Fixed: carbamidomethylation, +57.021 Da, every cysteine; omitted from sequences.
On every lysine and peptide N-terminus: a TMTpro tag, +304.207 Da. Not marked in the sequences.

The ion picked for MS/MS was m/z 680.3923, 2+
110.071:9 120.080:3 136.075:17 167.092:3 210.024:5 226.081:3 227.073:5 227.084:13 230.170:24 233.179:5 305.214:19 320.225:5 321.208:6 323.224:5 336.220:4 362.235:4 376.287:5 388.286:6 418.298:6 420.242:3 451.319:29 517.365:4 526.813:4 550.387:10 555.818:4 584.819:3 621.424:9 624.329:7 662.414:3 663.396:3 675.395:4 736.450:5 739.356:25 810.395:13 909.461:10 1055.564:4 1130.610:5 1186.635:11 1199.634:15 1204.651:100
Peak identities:
  451.319 y1+
  550.387 y2+
  621.424 y3+
  736.450 y4+
  362.235 b1+
  624.329 b3+
  739.356 b4+
  810.395 b5+
  909.461 b6+
  120.080 Imm-F
  305.214 tag ion
Best candidate: GFDDAVK
Confidence: 98%
Modifications: only the fixed ones
Formula: C49[13C]14H100N10[15N]4O18
Mass error: +0.7 ppm
Explained intensity: 32%
Bond coverage: 5 of 6
Precursor neutral mass: 1358.770 Da
Cleavage: one end was not made by the enzyme
Stretches of unproven order: F2-D3

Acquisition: Protease for the digest: trypsin. Recorded on Orbitrap Exploris 480. Fragment m/z values are singly charged equivalents where a charge could be assigned, and as recorded otherwise.